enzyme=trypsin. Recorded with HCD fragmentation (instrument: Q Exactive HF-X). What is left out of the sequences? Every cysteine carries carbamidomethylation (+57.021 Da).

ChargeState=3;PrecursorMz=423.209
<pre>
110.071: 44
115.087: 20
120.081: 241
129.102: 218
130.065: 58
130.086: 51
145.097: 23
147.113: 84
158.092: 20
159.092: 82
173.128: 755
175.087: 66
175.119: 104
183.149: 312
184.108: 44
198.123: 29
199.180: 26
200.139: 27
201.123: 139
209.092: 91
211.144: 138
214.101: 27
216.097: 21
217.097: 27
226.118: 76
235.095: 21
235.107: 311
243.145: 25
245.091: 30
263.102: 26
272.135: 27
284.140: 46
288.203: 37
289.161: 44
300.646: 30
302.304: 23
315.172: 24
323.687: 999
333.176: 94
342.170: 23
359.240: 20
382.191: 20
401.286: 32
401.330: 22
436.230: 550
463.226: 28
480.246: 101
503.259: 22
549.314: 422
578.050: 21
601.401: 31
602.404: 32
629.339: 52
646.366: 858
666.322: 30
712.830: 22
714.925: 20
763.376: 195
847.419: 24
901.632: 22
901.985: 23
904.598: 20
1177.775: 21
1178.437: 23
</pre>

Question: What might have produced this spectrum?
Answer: DFNKPWFGEK, 99%

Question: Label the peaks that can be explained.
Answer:
* 235.11 = a2
* 120.08 = imm F
* 129.10 = y1-H2O
* 763.38 = y6
* 480.25 = y4
* 333.18 = y3
* 147.11 = y1
* 159.09 = imm W
* 130.09 = y1-NH3
* 245.09 = b2-H2O
* 666.32 = y5
* 263.10 = b2
* 503.26 = y8++
* 382.19 = y6++

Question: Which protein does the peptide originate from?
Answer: Fatty acid synthase complex subunit beta (A0A0F7SU12), residues 929 to 938.

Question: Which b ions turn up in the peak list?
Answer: b2.